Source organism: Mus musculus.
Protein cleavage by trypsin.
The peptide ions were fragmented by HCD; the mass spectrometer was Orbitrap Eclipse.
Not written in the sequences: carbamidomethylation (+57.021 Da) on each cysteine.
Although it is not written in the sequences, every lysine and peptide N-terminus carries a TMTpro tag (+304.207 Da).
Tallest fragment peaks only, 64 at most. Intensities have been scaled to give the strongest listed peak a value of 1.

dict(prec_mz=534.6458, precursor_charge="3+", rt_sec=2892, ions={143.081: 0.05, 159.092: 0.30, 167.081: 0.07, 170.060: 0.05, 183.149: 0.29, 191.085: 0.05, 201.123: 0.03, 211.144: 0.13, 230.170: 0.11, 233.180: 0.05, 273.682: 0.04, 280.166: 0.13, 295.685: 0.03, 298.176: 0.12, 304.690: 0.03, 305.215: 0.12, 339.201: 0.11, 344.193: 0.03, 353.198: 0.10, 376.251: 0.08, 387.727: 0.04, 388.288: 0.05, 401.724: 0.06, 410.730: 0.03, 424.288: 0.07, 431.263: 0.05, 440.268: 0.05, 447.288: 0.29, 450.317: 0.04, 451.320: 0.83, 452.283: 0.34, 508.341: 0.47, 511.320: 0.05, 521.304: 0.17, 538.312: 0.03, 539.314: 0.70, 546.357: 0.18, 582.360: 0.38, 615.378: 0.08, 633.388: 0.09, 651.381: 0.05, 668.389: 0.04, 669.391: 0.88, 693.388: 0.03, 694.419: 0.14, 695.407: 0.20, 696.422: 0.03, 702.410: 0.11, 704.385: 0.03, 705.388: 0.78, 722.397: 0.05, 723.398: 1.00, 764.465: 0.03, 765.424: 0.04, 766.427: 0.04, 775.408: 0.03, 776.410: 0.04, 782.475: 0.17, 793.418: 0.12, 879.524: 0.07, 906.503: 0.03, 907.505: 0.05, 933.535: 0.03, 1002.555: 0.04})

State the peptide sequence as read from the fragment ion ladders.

For precursor m/z 534.6458 and charge 3+: neutral mass 1600.916 Da.

We read the y series from the C-terminus, starting from water plus a proton (19.018):
y1 451.320: +432.302 = K(+304.21)
y2 582.360: +131.040 = M
y3 669.391: +87.031 = S
y4 782.475: +113.084 = L/I
y5 879.524: +97.049 = P
MH+ - last y ion: 722.40 = a gap of unknown composition

b series | from N-terminus | start H+ (1.007):
b1 452.283: +451.276 = F with the terminal +304.21
b2 539.314: +87.031 = S
b4 723.398: +184.084 = a gap (could be P + S, in either order)
b6 933.535: +210.137 = a gap (could be L/I + P, in either order)
From the last b ion up to MH+ less water: 650.38 = a gap of unknown composition

Sequence with mass gaps: FS<gap 184.084>PLSMK. L is written for L/I.

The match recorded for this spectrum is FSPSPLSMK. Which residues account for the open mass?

PS accounts for the 184.084 gap (calc. 184.085).
The peptide's calculated mass is 1600.914 Da.

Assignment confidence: 0.99
Marked peaks: b4 = 723.398, y3 = 669.391, y1 = 451.320, b4-H2O = 705.388, b2 = 539.314, y2 = 582.360, b1 = 452.283, internal-PL-CO = 183.149, a4 = 695.407, b2-H2O = 521.304, y4 = 782.475, internal-PL = 211.144, internal-SPL-H2O = 280.166, whole tag = 305.215, internal-SPL = 298.176, a1 = 424.288, y5 = 879.524, y3-H2O = 651.381, y5^2+ = 440.268, y5-H2O^2+ = 431.263, a2 = 511.320, b7-H2O = 1002.555, y4-H2O = 764.465, b6 = 933.535, internal-LS = 201.123